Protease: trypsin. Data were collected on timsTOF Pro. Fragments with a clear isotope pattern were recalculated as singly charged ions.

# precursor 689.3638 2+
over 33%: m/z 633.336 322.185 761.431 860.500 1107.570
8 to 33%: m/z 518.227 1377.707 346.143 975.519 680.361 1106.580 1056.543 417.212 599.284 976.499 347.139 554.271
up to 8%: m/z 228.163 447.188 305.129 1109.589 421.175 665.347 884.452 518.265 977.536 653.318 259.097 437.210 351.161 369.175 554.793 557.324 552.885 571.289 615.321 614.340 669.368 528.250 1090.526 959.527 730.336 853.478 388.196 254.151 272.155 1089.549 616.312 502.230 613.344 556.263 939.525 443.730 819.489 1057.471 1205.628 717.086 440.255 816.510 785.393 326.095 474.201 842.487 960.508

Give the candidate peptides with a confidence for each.
ATVMDVKPVDFR (99%)

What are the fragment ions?
y2	322.19
y3	437.21
y5	633.34
y6	761.43
y7	860.50
y8	975.52
y9	1106.58
y10	1205.63
b5	518.23
b10	1056.54
y4-H2O	518.27
y5-H2O	615.32
y5-NH3	616.31
y7-H2O	842.49
y9-NH3	1089.55
b3-H2O	254.15
b6-H2O	599.28
precursor-H2O^2	680.36
VMD internal	346.14
TVMD internal	447.19

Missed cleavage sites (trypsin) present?
The peptide contains none.

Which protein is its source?
Replication protein A 70 kDa DNA-binding subunit (Rpa1, Q8VEE4), residues 598 to 609.

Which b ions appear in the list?
b5 and b10.

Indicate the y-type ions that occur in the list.
y2, y3, y5, y6, y7, y8, y9 and y10.